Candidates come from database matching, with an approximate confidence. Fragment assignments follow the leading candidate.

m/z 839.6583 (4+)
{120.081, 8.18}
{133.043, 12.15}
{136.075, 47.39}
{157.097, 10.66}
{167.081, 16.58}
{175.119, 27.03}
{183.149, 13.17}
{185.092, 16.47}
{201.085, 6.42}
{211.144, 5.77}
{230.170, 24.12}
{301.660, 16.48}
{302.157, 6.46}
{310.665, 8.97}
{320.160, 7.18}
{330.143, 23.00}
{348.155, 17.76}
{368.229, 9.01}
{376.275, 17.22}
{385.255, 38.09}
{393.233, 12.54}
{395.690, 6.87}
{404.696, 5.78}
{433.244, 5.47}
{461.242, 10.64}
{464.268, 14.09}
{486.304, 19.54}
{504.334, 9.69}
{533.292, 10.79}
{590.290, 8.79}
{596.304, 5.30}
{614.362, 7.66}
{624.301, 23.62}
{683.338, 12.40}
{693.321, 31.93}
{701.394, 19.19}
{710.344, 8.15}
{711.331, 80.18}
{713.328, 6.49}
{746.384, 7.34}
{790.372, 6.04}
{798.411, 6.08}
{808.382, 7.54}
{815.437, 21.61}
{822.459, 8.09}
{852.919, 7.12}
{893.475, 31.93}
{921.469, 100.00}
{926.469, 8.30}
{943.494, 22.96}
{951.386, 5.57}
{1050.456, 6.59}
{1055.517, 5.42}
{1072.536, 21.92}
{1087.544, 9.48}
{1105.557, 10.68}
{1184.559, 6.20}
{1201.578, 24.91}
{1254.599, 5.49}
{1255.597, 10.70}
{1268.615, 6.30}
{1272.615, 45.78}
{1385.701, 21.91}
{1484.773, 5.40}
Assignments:
175.12: y1
385.26: y3
486.30: y4
614.36: y5
701.39: y6
815.44: y7
943.49: y8
1072.54: y9
1201.58: y10
1272.62: y11
1385.70: y12
1484.77: y13
393.23: b1
464.27: b2
624.30: b3
711.33: b4
808.38: b5
921.47: b6
1105.56: b8
1268.62: b9
368.23: y3-17
798.41: y7-17
926.47: y8-17
1055.52: y9-17
1184.56: y10-17
1254.60: y11-18
1255.60: y11-17
693.32: b4-18
790.37: b5-18
1087.54: b8-18
596.30: a3
683.34: a4
893.48: a6
157.10: int SP-28
167.08: int SP-18
183.15: int PL-28
185.09: int SP
201.09: int AE
211.14: int PL
330.14: int QNS
348.16: int PSY
461.24: int LPSY
133.04: Imm-C(cam)
136.08: Imm-Y
230.17: intact tag
Sequence: [TMT6plex]-YAC[Carbamidomethyl]SPLPSYLEGSGC[Carbamidomethyl]VIAEEQNSQTPLR - 99%
Modified residues: a TMT 6/10/11-plex tag on the N-terminus, carbamidomethylation on C3 and carbamidomethylation on C15
Theoretical neutral mass: 3354.6063 Da
Error: -0.7 ppm
Share of listed intensity explained: 85%
Bond coverage: 20 of 27
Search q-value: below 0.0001
Protein: Nuclear pore complex protein Nup98-Nup96 (NUP98, P52948)
Location: 1462-1489
Species: Homo sapiens
Precursor neutral mass: 3354.604 Da
Stretches of unproven order: P7-S8, L10-C15, P26-L27

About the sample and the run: Source species: Homo sapiens. Recorded for this sample: strain: SaOS-2; material: osteosarcoma cells; tmt mix: MST4 overexpression and empty vector control, three replicates each. enzyme=trypsin. MS/MS on Orbitrap Fusion, fragmentation by HCD.